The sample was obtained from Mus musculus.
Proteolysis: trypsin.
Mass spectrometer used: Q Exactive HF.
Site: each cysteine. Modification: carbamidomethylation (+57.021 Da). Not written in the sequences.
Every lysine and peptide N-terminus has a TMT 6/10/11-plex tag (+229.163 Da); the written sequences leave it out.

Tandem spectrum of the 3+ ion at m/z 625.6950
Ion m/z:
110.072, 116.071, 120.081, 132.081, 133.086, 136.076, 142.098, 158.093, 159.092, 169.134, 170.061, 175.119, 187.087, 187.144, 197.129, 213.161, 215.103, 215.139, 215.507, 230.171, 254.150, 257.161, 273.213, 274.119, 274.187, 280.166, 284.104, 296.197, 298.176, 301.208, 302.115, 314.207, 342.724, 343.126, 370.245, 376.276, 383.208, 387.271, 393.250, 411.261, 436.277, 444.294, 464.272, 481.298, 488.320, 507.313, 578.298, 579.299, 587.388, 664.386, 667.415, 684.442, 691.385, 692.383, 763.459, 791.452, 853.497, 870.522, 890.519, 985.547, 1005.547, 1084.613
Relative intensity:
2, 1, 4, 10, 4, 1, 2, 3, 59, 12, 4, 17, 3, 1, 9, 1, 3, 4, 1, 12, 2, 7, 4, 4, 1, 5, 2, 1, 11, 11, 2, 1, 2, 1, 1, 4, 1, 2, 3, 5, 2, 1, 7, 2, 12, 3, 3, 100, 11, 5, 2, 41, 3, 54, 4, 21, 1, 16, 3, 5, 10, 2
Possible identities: {"AYDLVVDWPVTLVR": "secure"}
Elemental formula: C86[13C]4H140N19[15N]O23 | Calculated monoisotopic mass: 1874.0505 Da | Explained intensity: 90% | Bonds covered: 13 of 13 | Protein match: NADH dehydrogenase [ubiquinone] 1 beta subcomplex subunit 10 (Ndufb10, Q9DCS9) | Observed mass: 1874.063 Da
Annotated peaks: b3 = 579.299, immonium W = 159.092, b4 = 692.383, y6 = 684.442, b5 = 791.452, y1 = 175.119, y7 = 870.522, y4 = 488.320, cleaved tag = 230.171, int(PV-CO) = 169.134, b1 = 301.208, y5 = 587.388, int(PVT) = 298.176, b7 = 1005.547, int(PV) = 197.129, b2 = 464.272, y2-NH3 = 257.161, a4 = 664.386, int(PVTL) = 411.261, int(PVT-H2O) = 280.166, y8 = 985.547, a1 = 273.213, int(TL) = 215.139, int(DW-CO) = 274.119, a5 = 763.459, y1-NH3 = 158.093, int(VD) = 215.103, b6 = 890.519, a2 = 436.277, y6 2+ = 342.724, y3 = 387.271, y9 = 1084.613, int(DW) = 302.115, y6-NH3 = 667.415, int(VTL-H2O) = 296.197, int(VTL) = 314.207, int(WPV) = 383.208, y2 = 274.187, int(LV) = 213.161, immonium Y = 136.076, int(TL-CO) = 187.144, y7-NH3 = 853.497, y3-NH3 = 370.245